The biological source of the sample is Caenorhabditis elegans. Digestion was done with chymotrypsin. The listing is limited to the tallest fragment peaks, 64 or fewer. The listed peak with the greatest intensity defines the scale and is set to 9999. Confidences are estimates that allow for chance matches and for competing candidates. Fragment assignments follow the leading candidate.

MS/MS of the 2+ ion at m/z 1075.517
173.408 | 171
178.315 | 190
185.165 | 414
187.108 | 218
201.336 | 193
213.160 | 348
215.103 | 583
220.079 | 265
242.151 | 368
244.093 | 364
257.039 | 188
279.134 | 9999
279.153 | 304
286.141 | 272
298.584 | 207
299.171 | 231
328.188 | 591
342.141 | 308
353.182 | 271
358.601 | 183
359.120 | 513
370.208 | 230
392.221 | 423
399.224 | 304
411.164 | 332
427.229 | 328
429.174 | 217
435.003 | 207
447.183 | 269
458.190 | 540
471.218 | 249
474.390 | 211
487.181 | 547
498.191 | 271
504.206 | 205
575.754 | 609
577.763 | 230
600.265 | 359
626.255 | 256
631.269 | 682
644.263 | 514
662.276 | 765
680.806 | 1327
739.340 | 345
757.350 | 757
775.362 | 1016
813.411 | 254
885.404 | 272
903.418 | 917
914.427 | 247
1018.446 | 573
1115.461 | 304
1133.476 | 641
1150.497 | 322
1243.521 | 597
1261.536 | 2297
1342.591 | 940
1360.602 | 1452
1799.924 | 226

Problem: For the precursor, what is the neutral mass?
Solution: 2149.019 Da = 2 × (m/z − 1.00728).

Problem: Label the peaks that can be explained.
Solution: 279.13: y2; 1261.54: b13; 1360.60: b14; 775.36: b9; 1342.59: b14-H2O; 903.42: b10; 662.28: b8; 757.35: b9-H2O; 1133.48: b12; 1243.52: b13-H2O; 328.19: int. LVD; 215.10: int. VD; 1018.45: b11; 487.18: int. QDDQ; 458.19: int. DDQV; 644.26: b8-H2O; 359.12: int. QDD; 392.22: y3; 185.17: int. VL-CO; 242.15: int. QL; 244.09: int. QD; 213.16: int. VL; 342.14: b5-H2O; 399.22: int. LVDA; 1115.46: b12-H2O; 286.14: int. VDA; 885.40: b10-H2O; 447.18: b6; 370.21: int. QLQ; 187.11: int. VD-CO; 429.17: b6-H2O

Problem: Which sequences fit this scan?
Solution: TGGSGSSQLQDDQVLVDALPY
Assignment confidence: 0.99

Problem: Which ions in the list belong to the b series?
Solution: b6, b8, b9, b10, b11, b12, b13 and b14.